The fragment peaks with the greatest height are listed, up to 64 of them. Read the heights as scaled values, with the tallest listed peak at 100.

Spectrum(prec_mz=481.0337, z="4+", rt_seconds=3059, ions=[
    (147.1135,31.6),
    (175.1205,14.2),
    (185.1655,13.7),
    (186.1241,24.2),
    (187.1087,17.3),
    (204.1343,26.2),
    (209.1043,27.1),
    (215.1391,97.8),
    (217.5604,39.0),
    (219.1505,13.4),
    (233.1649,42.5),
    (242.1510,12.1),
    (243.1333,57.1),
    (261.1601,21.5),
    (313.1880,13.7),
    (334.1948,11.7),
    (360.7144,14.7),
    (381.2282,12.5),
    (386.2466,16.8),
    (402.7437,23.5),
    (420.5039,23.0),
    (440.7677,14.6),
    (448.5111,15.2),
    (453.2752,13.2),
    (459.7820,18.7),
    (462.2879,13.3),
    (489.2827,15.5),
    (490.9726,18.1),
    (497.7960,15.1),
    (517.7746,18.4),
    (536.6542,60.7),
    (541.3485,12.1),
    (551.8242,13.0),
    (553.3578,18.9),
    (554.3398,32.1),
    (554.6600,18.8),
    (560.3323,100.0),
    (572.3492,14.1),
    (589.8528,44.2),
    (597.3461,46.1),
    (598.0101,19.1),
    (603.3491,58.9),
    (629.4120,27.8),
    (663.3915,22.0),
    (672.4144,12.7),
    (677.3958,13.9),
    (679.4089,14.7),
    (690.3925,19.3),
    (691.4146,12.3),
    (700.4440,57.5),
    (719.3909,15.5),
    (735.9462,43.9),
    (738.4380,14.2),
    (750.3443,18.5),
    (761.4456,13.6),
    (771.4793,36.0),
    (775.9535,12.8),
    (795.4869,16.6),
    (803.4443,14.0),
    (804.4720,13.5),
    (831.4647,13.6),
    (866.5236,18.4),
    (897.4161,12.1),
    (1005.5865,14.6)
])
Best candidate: LEAHIRVPSFAAGRVIGK
Reliability: 0.99
Runners-up: none
Mods: none | Elemental formula: C87H145N27O22 | Bonds covered: 14 of 17 | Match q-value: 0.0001 | Order taken from the database: G13-I16
Marked peaks: 560.3323 -> y16+++ | 215.1391 -> a2 | 536.6542 -> y15+++ | 603.3491 -> y17+++ | 700.4440 -> y7 | 243.1333 -> b2 | 735.9462 -> y14++ | 771.4793 -> y8 | 147.1135 -> y1 | 629.4120 -> y6 | 209.1043 -> internal AH | 204.1343 -> y2 | 186.1241 -> y2-H2O | 402.7437 -> y15++++ | 420.5039 -> y16++++ | 459.7820 -> y9++ | 490.9726 -> y14+++ | 187.1087 -> y2-NH3 | 386.2466 -> y8++ | 795.4869 -> y15-H2O++ | 679.4089 -> y13++ | 360.7144 -> b6++ | 1005.5865 -> y10 | 804.4720 -> y15++ | 453.2752 -> y13+++ | 551.8242 -> y11++

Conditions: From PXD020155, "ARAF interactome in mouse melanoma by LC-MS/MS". Sampled organism(s): Mus musculus. Recorded for this sample: strain: NRAS-mutated mouse melanoma cells; material: cultured melanoma cells; medium: HAM F-12 with 10% fetal bovine serum; extract: anti-ARAF immunoprecipitation, on-bead tryptic digest. For digestion, trypsin was used. Fragmentation was carried out by HCD, with Q Exactive HF-X as the instrument.